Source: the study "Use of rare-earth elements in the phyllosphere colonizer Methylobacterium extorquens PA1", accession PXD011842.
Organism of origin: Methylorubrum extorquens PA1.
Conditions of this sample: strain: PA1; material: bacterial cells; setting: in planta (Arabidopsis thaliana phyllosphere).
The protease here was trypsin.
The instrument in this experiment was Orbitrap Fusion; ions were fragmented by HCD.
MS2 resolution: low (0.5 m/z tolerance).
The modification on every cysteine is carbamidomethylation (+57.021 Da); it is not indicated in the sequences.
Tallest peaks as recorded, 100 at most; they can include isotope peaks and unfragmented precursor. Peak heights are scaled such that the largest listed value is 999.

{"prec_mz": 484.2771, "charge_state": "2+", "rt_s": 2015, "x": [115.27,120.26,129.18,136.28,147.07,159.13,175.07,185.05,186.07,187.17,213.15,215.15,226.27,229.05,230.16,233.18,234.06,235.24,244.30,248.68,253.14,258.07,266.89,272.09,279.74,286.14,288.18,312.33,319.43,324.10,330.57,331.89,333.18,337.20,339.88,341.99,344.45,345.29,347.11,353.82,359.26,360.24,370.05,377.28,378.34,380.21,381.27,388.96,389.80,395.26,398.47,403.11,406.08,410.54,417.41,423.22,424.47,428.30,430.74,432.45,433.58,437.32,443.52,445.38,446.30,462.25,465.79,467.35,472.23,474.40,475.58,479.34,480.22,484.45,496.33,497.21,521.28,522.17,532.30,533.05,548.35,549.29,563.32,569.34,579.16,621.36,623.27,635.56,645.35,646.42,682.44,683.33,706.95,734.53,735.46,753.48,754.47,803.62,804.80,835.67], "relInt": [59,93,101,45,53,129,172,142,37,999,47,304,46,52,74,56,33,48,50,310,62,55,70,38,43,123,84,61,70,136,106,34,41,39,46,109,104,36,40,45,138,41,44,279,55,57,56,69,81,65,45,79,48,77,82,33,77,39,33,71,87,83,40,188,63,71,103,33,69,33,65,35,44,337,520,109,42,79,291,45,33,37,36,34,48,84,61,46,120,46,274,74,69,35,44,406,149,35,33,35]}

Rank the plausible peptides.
{"TLAWHAIR": 0.99}

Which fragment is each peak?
[(159.13, "imm. W"), (175.07, "y1+"), (187.17, "a2+"), (215.15, "b2+"), (248.68, "y4++"), (286.14, "b3+"), (288.18, "y2+"), (341.99, "y5++"), (359.26, "y3+"), (360.24, "y3+ M+1"), (377.28, "y6++"), (472.23, "b4+"), (479.34, "y4-NH3+"), (496.33, "y4+"), (497.21, "y4+ M+1"), (682.44, "y5+"), (683.33, "y5+ M+1"), (753.48, "y6+"), (754.47, "y6+ M+1")]

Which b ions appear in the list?
b2, b3 and b4.

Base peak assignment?
m/z 187.17: a2+, the first 2 residues (TL), charge 1+, minus CO.